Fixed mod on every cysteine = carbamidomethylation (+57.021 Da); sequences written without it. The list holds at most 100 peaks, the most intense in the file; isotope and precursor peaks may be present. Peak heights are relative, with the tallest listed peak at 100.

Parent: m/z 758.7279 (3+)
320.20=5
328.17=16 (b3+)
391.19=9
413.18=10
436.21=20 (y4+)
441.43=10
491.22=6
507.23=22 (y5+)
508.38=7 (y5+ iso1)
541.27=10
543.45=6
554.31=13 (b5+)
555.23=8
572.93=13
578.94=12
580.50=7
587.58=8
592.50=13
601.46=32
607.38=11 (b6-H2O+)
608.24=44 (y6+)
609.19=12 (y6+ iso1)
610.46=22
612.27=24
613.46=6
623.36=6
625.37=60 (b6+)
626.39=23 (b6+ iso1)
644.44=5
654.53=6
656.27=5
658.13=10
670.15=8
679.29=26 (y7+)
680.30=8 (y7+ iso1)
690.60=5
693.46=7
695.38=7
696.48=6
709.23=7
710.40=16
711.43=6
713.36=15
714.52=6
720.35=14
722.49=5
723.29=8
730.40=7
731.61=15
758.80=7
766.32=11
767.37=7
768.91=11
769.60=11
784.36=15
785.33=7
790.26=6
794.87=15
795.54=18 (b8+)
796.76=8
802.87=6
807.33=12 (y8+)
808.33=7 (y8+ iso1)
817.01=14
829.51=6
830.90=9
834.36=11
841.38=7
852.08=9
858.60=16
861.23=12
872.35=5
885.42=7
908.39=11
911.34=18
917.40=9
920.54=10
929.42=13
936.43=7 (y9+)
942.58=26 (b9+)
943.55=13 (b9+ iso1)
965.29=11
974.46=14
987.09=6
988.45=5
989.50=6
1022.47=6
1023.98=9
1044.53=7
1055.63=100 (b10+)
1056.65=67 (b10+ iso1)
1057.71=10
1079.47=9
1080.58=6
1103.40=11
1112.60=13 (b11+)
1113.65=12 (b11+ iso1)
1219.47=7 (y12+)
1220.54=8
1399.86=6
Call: DLVILALGFLGPEEQATAGM(ox)NV [very strong, 99%]
Modified residues: oxidation on M20
Error: +0.2 ppm
Backbone bonds with an ion: 13 of 21

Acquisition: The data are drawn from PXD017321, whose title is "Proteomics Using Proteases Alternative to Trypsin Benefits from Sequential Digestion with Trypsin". Taxon: Schizosaccharomyces pombe OY26. The sample: strain: oy26; material: whole cell lysate; extract: in-gel digest with AspN. The protein sample was treated with Asp-N for digestion. The fragmentation method was CID, and the measurements were made on LTQ Orbitrap Elite. The fragment scans are low resolution (about ±0.5 m/z).